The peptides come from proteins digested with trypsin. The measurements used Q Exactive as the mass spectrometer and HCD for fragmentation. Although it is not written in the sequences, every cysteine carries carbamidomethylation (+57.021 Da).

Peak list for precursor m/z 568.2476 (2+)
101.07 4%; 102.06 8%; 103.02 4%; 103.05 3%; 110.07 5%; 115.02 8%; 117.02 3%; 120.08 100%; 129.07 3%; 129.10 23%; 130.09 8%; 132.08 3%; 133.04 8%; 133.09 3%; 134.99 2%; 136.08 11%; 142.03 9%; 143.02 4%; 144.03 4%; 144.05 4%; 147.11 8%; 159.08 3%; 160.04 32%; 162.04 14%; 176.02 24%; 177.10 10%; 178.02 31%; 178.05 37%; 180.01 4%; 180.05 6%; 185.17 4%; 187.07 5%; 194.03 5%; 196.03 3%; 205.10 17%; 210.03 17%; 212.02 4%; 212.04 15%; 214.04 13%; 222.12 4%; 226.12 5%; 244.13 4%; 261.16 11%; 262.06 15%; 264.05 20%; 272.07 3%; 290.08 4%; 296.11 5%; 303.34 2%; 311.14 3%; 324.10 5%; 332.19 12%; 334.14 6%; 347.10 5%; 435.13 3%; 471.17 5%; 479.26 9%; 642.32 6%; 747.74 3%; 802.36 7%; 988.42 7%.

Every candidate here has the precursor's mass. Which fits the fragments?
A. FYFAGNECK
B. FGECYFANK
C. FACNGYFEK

The answer is FGECYFANK, option B. b and y ions with a match: 3 for A, 9 for B and 2 for C.

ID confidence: 0.99
Assignments: 102.06 (imm(E)) | 120.08 (imm(F)) | 129.10 (y1-18) | 130.09 (y1-17) | 133.04 (imm(C(cam))) | 136.08 (imm(Y)) | 147.11 (y1) | 177.10 (a2) | 205.10 (b2) | 244.13 (y2-17) | 261.16 (y2) | 332.19 (y3) | 334.14 (b3) | 347.10 (GEC internal) | 471.17 (CYF internal) | 479.26 (y4) | 642.32 (y5) | 802.36 (y6) | 988.42 (y8)